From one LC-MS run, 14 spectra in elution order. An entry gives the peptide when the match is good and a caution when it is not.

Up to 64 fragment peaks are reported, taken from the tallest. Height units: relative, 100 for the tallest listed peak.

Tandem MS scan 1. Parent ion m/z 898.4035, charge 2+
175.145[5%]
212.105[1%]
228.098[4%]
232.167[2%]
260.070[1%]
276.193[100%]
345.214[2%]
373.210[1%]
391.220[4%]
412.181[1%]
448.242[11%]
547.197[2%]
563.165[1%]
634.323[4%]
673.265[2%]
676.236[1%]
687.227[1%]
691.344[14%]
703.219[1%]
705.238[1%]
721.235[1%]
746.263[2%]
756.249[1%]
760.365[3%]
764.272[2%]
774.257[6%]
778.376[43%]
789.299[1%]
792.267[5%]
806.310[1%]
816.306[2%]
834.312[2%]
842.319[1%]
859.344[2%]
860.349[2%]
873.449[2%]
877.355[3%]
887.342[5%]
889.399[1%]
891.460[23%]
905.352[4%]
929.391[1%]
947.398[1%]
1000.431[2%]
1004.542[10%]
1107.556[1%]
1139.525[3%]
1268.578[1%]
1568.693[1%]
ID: unidentified

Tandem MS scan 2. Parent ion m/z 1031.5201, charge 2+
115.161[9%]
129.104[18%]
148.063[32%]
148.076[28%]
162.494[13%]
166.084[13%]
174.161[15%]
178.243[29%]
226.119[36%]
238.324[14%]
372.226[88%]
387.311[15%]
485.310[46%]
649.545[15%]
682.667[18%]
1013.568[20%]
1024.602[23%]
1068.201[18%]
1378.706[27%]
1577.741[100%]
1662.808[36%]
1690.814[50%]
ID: IQEELANVAEESIEIPQK + a sodium ion in place of a proton (+21.982 Da) (site open)
Assignment confidence: less likely, 25%
Identified fragments:
372.226 y3
485.310 y4
1378.706 y12
1577.741 b14
1690.814 b15
129.104 y1-H2O
226.119 PQ internal

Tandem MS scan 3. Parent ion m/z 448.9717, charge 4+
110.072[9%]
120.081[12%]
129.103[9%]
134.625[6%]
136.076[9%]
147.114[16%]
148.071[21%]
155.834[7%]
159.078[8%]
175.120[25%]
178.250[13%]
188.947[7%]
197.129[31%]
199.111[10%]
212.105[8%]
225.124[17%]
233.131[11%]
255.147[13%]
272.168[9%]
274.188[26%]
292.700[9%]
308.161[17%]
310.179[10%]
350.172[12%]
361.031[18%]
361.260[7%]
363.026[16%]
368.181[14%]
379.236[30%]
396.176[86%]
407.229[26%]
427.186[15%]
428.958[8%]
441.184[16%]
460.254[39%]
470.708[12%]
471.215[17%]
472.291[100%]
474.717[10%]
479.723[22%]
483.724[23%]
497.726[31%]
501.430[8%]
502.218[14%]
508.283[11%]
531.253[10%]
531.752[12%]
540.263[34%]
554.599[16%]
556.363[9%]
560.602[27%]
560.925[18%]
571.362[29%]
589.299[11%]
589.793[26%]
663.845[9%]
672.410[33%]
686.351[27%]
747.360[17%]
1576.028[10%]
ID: LGESDIVIELPEGEVR, carrying a calcium ion in place of two protons (+37.947 Da) at an undetermined site
Assignment confidence: highly likely, 90%
Identified fragments:
175.120 y1
274.188 y2
460.254 y4
589.299 y5
686.351 y6
540.263 y9++
589.793 y10++
747.360 y13++
502.218 b5
531.253 y9-H2O++
531.752 y9-H2O++ isotope

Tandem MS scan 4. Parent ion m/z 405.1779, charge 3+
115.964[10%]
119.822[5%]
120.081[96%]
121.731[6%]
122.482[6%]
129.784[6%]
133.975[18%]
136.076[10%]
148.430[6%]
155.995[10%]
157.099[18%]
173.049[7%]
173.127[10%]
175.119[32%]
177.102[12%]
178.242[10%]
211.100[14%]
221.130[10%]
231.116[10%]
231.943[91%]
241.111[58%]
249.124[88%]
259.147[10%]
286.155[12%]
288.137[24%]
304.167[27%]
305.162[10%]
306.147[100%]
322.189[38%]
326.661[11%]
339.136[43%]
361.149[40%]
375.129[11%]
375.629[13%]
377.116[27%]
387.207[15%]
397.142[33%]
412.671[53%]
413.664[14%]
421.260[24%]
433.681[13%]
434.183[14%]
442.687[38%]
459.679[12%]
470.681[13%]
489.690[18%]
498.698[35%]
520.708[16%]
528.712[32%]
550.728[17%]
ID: LTDYFDVFR with a calcium ion in place of two protons (+37.947 Da); the site is not settled
Assignment confidence: highly likely, 90%
Identified fragments:
175.119 y1
322.189 y2
421.260 y3
361.149 y5++
442.687 y6++
550.728 y8++
305.162 y2-NH3
433.681 y6-H2O++
120.081 imm. F
136.076 imm. Y
434.183 y6-H2O++ isotope

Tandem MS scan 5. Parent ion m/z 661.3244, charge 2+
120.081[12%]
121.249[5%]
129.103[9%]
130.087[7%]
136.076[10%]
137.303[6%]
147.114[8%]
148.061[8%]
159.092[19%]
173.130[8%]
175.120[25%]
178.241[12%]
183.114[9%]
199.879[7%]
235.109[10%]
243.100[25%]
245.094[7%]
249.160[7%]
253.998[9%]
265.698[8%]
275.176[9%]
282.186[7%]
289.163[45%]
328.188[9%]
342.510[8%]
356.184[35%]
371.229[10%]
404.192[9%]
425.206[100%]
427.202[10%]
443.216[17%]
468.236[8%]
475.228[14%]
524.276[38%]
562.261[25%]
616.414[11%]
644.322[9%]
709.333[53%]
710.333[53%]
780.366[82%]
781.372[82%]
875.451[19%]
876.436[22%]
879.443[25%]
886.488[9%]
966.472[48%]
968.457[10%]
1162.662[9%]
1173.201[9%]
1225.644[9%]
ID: (fo)-DVLSVAFSADNR
Assignment confidence: highly likely, 90%
Cleavages seen: 10 of 11
Order taken from the database: D1-V2
Identified fragments:
175.120 y1
289.163 y2
404.192 y3
475.228 y4
562.261 y5
709.333 y6
780.366 y7
879.443 y8
966.472 y9
243.100 b2
356.184 b3
443.216 b4
425.206 b4-H2O
524.276 b5-H2O
328.188 a3
235.109 FS internal
371.229 LSVA internal
120.081 imm. F
781.372 y7 isotope

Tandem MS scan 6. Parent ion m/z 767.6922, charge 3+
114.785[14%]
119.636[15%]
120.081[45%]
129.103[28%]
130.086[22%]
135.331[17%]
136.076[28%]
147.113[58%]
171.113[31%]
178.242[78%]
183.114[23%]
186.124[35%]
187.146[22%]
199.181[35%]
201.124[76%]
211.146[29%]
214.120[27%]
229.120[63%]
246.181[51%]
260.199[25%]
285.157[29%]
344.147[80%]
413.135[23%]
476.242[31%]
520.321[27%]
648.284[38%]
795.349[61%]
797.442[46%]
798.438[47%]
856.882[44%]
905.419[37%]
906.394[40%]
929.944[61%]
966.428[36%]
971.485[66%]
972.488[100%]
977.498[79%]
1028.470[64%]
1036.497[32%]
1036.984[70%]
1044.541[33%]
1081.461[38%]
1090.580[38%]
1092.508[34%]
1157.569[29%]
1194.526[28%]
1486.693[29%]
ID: no peptide assigned

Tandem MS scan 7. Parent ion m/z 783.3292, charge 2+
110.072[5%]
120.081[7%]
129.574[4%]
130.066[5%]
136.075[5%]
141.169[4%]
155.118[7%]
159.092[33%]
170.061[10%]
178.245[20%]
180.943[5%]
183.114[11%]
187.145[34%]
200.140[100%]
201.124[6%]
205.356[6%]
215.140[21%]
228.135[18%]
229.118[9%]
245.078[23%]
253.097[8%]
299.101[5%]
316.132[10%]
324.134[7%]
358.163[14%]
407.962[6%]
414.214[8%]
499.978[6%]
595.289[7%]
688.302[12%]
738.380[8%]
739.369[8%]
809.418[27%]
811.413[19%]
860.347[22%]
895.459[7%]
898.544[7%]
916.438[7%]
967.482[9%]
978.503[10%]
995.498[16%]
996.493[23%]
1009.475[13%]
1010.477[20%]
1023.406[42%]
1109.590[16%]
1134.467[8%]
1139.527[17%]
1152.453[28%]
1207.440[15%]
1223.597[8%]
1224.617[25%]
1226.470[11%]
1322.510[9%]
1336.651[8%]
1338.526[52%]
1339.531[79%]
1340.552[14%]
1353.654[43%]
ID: NIWEYGDFTGNDI, carrying a sodium ion in place of a proton (+21.982 Da) at an undetermined site
Assignment confidence: about even, 40%
Identified fragments:
688.302 y6
860.347 y8
1023.406 y9
1152.453 y10
1338.526 y11
228.135 b2
414.214 b3
200.140 a2
120.081 imm. F
136.075 imm. Y
159.092 imm. W
1339.531 y11 isotope

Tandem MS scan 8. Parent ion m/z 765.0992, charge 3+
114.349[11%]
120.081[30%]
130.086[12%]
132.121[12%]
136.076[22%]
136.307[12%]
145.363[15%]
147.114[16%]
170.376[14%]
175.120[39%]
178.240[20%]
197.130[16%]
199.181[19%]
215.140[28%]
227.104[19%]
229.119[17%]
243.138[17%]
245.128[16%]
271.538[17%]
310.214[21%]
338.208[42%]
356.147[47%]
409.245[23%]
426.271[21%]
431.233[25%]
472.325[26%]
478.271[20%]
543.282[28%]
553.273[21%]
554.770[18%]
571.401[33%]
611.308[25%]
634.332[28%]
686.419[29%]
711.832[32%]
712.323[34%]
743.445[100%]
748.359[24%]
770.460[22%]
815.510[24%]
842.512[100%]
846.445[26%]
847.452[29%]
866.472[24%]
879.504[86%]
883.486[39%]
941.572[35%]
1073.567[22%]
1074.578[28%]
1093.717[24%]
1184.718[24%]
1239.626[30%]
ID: DGKEILLNPEELVVGDVVVVR at M+1
Assignment confidence: highly likely, 90%
Cleavages seen: 9 of 20
Order taken from the database: D1-I5, L6-N8, P9-L12
Identified fragments:
175.120 y1
472.325 y4
571.401 y5
686.419 y6
743.445 y7
842.512 y8
941.572 y9
543.282 b5
883.486 b8
866.472 b8-NH3
611.308 b11-NH3++
356.147 PEE internal

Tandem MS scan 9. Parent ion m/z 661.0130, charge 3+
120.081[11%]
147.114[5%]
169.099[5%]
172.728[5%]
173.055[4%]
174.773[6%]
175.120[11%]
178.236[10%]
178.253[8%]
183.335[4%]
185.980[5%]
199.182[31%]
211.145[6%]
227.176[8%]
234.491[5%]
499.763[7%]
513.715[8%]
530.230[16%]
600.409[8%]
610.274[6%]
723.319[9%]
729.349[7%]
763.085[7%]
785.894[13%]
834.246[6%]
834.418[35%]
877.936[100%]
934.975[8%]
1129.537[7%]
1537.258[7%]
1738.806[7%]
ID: LISPLMPFISEELWQR and a sodium ion in place of a proton (+21.982 Da), position not fixed by the fragments
Assignment confidence: about even, 40%
Identified fragments:
175.120 y1
729.349 y11++
785.894 y12++
834.418 y13++
877.936 y14++
227.176 b2
199.182 a2
211.145 PL internal
120.081 imm. F

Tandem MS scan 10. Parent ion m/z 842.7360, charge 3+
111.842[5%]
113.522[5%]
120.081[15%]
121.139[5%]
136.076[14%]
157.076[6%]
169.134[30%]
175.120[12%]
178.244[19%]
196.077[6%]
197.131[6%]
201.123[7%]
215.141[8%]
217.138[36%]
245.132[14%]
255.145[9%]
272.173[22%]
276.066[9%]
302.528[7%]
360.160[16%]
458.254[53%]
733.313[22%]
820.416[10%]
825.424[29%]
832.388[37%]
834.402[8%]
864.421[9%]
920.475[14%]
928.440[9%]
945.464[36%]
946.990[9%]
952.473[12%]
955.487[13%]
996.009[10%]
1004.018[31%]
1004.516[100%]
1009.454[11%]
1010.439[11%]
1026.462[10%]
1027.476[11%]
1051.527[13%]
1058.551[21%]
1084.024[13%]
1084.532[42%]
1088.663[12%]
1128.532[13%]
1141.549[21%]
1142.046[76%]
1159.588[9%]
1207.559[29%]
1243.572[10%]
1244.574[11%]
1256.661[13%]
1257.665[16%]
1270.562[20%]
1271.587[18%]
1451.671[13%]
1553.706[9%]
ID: unassigned

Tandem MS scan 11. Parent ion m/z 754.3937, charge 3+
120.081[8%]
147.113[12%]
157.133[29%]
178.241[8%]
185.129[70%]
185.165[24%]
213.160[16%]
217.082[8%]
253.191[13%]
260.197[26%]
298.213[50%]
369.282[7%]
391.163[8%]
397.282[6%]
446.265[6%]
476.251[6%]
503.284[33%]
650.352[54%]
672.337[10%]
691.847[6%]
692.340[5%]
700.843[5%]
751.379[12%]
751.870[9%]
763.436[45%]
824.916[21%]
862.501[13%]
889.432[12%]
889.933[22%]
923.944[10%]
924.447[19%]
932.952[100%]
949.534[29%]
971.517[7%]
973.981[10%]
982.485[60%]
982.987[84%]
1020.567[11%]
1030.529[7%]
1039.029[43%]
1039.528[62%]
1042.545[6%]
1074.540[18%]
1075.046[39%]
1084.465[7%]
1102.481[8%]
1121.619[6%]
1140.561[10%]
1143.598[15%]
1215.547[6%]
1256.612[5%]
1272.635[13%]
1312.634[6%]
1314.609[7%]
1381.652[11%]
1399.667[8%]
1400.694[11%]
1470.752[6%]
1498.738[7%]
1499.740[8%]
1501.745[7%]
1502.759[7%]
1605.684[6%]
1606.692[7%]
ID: LALVSEFTQETASVIFGGEIK plus a sodium ion in place of a proton (+21.982 Da), site not determined
Assignment confidence: highly likely, 90%
Identified fragments:
147.113 y1
260.197 y2
446.265 y4
503.284 y5
650.352 y6
763.436 y7
862.501 y8
949.534 y9
1020.567 y10
1121.619 y11
1272.635 y12
1400.694 y13
1501.745 y14
751.379 y14++
824.916 y15++
889.432 y16++
932.952 y17++
982.485 y18++
1039.029 y19++
1074.540 y20++
185.129 b2
298.213 b3
397.282 b4
1140.561 b10
1312.634 b12
1399.667 b13
1498.738 b14
691.847 y13-H2O++
692.340 y13-NH3++
923.944 y17-H2O++
924.447 y17-NH3++
973.981 y18-NH3++
1030.529 y19-NH3++
971.517 b9-H2O
1381.652 b13-H2O
157.133 a2
1470.752 a14
185.165 LV-CO internal
213.160 LV internal
217.082 SE internal
391.163 FGGE internal
120.081 imm. F
889.933 y16++ isotope
982.987 y18++ isotope
1039.528 y19++ isotope
1075.046 y20++ isotope
1499.740 b14 isotope
1502.759 y14 isotope

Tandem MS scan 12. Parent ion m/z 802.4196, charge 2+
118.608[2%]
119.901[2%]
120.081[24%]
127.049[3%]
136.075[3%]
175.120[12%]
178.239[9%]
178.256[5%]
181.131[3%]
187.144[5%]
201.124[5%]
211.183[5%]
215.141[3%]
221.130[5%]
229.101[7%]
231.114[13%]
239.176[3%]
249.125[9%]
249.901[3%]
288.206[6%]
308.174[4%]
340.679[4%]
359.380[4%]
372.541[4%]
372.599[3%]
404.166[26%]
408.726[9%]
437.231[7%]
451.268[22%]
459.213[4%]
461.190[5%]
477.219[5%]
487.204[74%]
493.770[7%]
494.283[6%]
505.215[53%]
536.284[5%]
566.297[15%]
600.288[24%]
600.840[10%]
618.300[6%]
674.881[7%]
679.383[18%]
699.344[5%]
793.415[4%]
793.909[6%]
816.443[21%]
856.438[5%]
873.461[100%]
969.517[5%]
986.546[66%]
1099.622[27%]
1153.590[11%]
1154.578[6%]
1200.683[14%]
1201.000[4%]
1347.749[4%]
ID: C(pyrocam)IFTLLGHLDYIR
Assignment confidence: more likely than not, 75%
Identified fragments:
175.120 y1
288.206 y2
451.268 y3
566.297 y4
679.383 y5
816.443 y6
408.726 y6++
873.461 y7
437.231 y7++
986.546 y8
1099.622 y9
1200.683 y10
600.840 y10++
1347.749 y11
404.166 b3
505.215 b4
618.300 b5
1153.590 b10
856.438 y7-NH3
969.517 y8-NH3
487.204 b4-H2O
600.288 b5-H2O
229.101 a2
477.219 a4
793.415 p-H2O++
793.909 p-NH3++
187.144 TL-CO internal
215.141 TL internal
221.130 FT-CO internal
231.114 FT-H2O internal
249.125 FT internal
308.174 LGH internal
120.081 imm. F
136.075 imm. Y

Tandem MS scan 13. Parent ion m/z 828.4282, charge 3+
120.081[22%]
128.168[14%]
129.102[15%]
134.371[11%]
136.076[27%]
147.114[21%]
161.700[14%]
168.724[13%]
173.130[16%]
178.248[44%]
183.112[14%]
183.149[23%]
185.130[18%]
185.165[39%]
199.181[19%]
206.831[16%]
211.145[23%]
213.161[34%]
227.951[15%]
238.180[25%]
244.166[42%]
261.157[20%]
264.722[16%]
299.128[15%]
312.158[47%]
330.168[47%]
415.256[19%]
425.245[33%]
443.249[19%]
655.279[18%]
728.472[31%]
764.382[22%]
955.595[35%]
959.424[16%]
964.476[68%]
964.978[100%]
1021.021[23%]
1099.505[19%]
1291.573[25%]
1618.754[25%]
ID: LSEIIPLVDVLFGNEDEAAAFAK with a sodium ion in place of a proton (+21.982 Da); the site is not settled
Assignment confidence: about even, 40%
Identified fragments:
147.114 y1
183.112 y3++
1291.573 y12
1618.754 y15
964.476 y18++
1021.021 y19++
330.168 b3
443.249 b4
129.102 y1-H2O
312.158 b3-H2O
425.245 b4-H2O
173.130 a2
415.256 a4
120.081 imm. F
964.978 y18++ isotope

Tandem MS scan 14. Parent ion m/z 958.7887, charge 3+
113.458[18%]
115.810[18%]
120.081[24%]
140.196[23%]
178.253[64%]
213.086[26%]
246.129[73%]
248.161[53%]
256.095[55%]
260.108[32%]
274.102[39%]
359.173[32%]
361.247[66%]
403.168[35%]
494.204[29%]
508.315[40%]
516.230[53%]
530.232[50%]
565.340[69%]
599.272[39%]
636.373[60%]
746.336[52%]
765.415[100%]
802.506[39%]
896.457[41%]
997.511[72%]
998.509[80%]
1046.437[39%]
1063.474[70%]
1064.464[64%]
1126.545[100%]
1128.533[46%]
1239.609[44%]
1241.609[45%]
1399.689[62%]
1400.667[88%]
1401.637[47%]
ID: N(deam)SALETFANNLEAVC(cam)IETMEAGFLTK
Assignment confidence: almost certain, 98%
Cleavages seen: 12 of 25
Order taken from the database: N1-A3, L4-E5, T6-N10, L11-I16, T25-K26
Identified fragments:
248.161 y2
361.247 y3
508.315 y4
565.340 y5
636.373 y6
765.415 y7
896.457 y8
997.511 y9
1126.545 y10
274.102 b3
516.230 b5
1063.474 b10
256.095 b3-H2O
599.272 b6-H2O
746.336 b7-H2O
1046.437 b10-NH3
260.108 VC(cam) internal
403.168 C(cam)IE internal
120.081 imm. F
998.509 y9 isotope

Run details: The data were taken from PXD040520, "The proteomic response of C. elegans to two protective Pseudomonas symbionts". Sample species: Caenorhabditis elegans. The proteins were cleaved with trypsin. Fragmentation was carried out by HCD, with Orbitrap Fusion Lumos as the instrument.